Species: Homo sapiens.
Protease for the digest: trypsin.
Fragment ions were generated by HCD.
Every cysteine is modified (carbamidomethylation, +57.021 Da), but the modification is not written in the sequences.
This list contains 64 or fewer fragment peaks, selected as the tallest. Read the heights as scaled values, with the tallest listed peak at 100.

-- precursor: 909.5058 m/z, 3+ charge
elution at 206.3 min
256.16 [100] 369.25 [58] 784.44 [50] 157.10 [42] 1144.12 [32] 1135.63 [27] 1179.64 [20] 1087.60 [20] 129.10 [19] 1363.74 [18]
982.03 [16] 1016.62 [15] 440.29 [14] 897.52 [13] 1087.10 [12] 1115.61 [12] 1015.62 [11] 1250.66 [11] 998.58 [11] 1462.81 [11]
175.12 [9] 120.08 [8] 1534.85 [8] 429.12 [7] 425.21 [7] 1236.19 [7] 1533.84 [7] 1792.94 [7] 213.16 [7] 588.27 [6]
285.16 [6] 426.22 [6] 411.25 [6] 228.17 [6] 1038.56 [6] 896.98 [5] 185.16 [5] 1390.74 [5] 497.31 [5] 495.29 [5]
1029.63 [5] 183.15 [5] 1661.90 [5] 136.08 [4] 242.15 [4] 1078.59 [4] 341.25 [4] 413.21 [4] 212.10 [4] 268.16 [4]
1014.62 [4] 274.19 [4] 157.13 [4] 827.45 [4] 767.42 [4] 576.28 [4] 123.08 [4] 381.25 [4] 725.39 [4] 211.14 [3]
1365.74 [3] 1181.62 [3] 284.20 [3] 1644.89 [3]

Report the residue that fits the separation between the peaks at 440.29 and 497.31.
It works out to 57.02, which fits glycine (G) (residue mass 57.02).

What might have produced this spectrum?
1) [Carbamyl]-LVLAGGPLGLMQAVLDHTIPYLHVR - almost certain, 99%

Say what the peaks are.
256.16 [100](b2) 369.25 [58](b3) 784.44 [50](y6) 157.10 [42](b1) 1144.12 [32](y21++) 1135.63 [27](y9) 1179.64 [20](y22++) 1087.60 [20](y19++ isotope) 129.10 [19](a1) 1363.74 [18](y11)
982.03 [16](y17++) 1016.62 [15](?) 440.29 [14](b4) 897.52 [13](y7) 1087.10 [12](y19++) 1115.61 [12](y20++) 1015.62 [11](?) 1250.66 [11](y10) 998.58 [11](y8) 1462.81 [11](y12)
175.12 [9](y1) 120.08 [8](?) 1534.85 [8](y13 isotope) 429.12 [7](?) 425.21 [7](?) 1236.19 [7](y23++) 1533.84 [7](y13) 1792.94 [7](y15) 213.16 [7](internal-VL) 588.27 [6](?)
285.16 [6](?) 426.22 [6](?) 411.25 [6](y3) 228.17 [6](a2) 1038.56 [6](y18++) 896.98 [5](y15++) 185.16 [5](internal-VL-CO) 1390.74 [5](?) 497.31 [5](b5) 495.29 [5](?)
1029.63 [5](?) 183.15 [5](internal-PL-CO) 1661.90 [5](y14) 136.08 [4](Imm-Y) 242.15 [4](internal-LAG) 1078.59 [4](y19-NH3++) 341.25 [4](a3) 413.21 [4](?) 212.10 [4](internal-GGP) 268.16 [4](internal-GPL)
1014.62 [4](?) 274.19 [4](y2) 157.13 [4](?) 827.45 [4](?) 767.42 [4](y13++) 576.28 [4](?) 123.08 [4](?) 381.25 [4](internal-PLGL) 725.39 [4](?) 211.14 [3](internal-PL)
1365.74 [3](?) 1181.62 [3](?) 284.20 [3](internal-VLA) 1644.89 [3](y14-NH3)

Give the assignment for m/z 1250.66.
Peak m/z 1250.66 -> y10: the last 10 residues (DHTIPYLHVR), charge 1+.

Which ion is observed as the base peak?
The peak at m/z 256.16 is b2: the first 2 residues (LV), charge 1+.